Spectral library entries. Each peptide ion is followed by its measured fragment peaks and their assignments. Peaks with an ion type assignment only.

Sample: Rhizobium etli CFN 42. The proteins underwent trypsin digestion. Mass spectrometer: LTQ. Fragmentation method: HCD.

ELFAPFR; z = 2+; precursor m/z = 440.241
```
(120.08 74) imm. F
(141.10 3) internal AP-CO
(158.09 1) y1-NH3
(169.10 3) internal AP
(175.12 24) y1
(191.12 11) internal FA-CO
(215.14 58) a2
(217.13 3) internal PF-CO
(219.11 5) internal FA
(225.12 8) b2-H2O
(233.17 2) internal LF-CO
(243.14 12) b2
(245.13 3) internal PF
(261.16 1) internal LF
(305.16 3) y2-NH3
(322.19 6) y2
(372.19 16) b3-H2O
(390.20 2) b3
(401.23 3) y3-H2O
(402.22 15) y3-NH3
(419.24 100) y3
(473.25 3) y4-NH3
(490.28 49) y4
(637.35 79) y5
(750.44 2) y6
```
Confidence: very strong

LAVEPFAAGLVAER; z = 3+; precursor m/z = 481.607
```
(115.09 3) internal AA-CO
(120.08 46) imm. F
(129.07 3) internal AG
(143.08 3) internal AA
(143.12 17) internal AV-CO
(157.13 18) a2
(171.11 12) internal AV
(175.12 51) y1
(185.13 19) b2
(201.12 27) internal VE-CO
(217.13 11) internal PF-CO
(229.12 11) internal VE
(237.64 4) y4++
(242.15 4) internal AGL
(245.13 9) internal PF
(284.20 3) b3
(294.18 4) y5++
(300.16 3) internal AVE
(304.16 10) y2
(316.17 14) internal PFA
(326.17 3) internal VEP
(341.22 7) internal AGLV
(375.20 72) y3
(387.21 6) internal PFAA
(413.24 11) b4
(444.23 4) internal PFAAG
(474.27 100) y4
(510.29 12) b5
(515.79 11) y10++
(587.35 22) y5
(644.38 86) y6
(657.36 22) b6
(715.41 44) y7
(728.40 21) b7
(786.45 28) y8
(856.46 17) b9
(933.52 3) y9
(969.54 3) b10
(1030.57 11) y10
```
Confidence: very strong

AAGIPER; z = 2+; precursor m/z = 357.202
```
(112.09 2) imm. R-NH3
(115.09 40) a2
(129.07 1) internal AG
(143.08 25) b2
(143.12 22) internal GI-CO
(157.11 1) y1-H2O
(158.09 6) y1-NH3
(171.11 1) internal GI
(175.12 55) y1
(183.15 1) internal IP-CO
(199.11 4) internal PE-CO
(200.10 25) b3
(211.15 1) internal IP
(227.10 9) internal PE
(242.15 1) internal AGI
(286.15 1) y2-H2O
(287.14 3) y2-NH3
(304.16 4) y2
(383.21 5) y3-H2O
(384.19 28) y3-NH3
(401.22 100) y3
(514.30 5) y4
(539.28 3) b6
(554.30 1) y5-NH3
(571.32 78) y5
(642.36 15) y6
```
Confidence: very strong